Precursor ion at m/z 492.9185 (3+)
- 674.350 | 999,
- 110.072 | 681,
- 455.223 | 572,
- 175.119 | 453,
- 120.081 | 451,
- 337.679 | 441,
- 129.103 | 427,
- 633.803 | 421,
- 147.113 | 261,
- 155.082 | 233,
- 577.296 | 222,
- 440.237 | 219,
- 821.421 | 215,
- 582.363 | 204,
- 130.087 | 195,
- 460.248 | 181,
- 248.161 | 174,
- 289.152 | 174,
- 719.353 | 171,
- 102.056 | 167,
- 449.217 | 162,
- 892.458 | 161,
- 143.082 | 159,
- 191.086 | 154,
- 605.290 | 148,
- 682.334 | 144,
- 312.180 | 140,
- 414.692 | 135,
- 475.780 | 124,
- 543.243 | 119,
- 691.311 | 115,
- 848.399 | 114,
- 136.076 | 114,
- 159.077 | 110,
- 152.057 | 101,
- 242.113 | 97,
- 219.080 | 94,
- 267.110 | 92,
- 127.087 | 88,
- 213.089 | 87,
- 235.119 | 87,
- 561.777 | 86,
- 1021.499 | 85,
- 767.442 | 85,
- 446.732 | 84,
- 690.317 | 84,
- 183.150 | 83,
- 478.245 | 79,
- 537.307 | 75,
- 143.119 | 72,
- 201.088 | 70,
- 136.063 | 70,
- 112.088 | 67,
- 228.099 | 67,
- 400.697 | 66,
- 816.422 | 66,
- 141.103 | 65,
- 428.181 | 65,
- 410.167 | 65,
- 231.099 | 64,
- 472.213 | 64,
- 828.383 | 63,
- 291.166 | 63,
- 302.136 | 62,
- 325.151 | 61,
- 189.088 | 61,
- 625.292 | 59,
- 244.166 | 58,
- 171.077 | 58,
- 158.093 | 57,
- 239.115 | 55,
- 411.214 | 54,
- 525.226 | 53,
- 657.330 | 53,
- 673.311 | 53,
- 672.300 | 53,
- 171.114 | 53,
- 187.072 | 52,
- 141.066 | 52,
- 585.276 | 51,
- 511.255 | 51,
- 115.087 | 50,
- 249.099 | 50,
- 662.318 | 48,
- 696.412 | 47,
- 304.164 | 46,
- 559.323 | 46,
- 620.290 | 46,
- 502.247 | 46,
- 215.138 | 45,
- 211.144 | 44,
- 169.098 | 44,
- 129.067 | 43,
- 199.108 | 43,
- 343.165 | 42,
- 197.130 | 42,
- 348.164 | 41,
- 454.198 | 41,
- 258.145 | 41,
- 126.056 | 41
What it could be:
1) IPGSTEAFPHQHR | 0.99
Modified residues: none; Elemental formula: C65H97N21O19; Monoisotopic mass: 1475.7270 Da; Matched intensity: 58%; Bond coverage: 12 of 12; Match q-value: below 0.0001; From protein: Paired amphipathic helix protein Sin3a (SIN3A, Q96ST3); Taxon: Homo sapiens; Stretches of unproven order: none
Peaks accounted for: 175.119 (y1), 312.180 (y2), 440.237 (y3), 577.296 (y4), 289.152 (y4 2+), 674.350 (y5), 337.679 (y5 2+), 821.421 (y6), 411.214 (y6 2+), 892.458 (y7), 446.732 (y7 2+), 1021.499 (y8), 511.255 (y8 2+), 561.777 (y9 2+), 605.290 (y10 2+), 633.803 (y11 2+), 682.334 (y12 2+), 455.223 (y12 3+), 211.144 (b2), 158.093 (y1-NH3), 657.330 (y5-NH3), 502.247 (y8-H2O 2+), 625.292 (y11-NH3 2+), 183.150 (a2), 127.087 (internal PG-CO), 155.082 (internal PG), 171.077 (internal ST-H2O), 189.088 (internal ST), 201.088 (internal EA), 213.089 (internal TE-H2O), 231.099 (internal TE), 235.119 (internal PH), 242.113 (internal PGS), 302.136 (internal TEA), 543.243 (internal PGSTEA), 102.056 (imm(E)), 110.072 (imm(H)), 112.088 (imm(R-NH3)), 120.081 (imm(F))

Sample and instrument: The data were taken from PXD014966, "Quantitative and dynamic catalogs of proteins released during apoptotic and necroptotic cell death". The sample was prepared from Homo sapiens. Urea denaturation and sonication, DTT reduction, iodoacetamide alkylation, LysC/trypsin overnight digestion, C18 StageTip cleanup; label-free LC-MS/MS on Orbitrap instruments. Conditions of this sample: treatment: vehicle (DMSO); time: 7 h; method: label-free. The sample was digested using trypsin. Tandem mass spectra were obtained by HCD.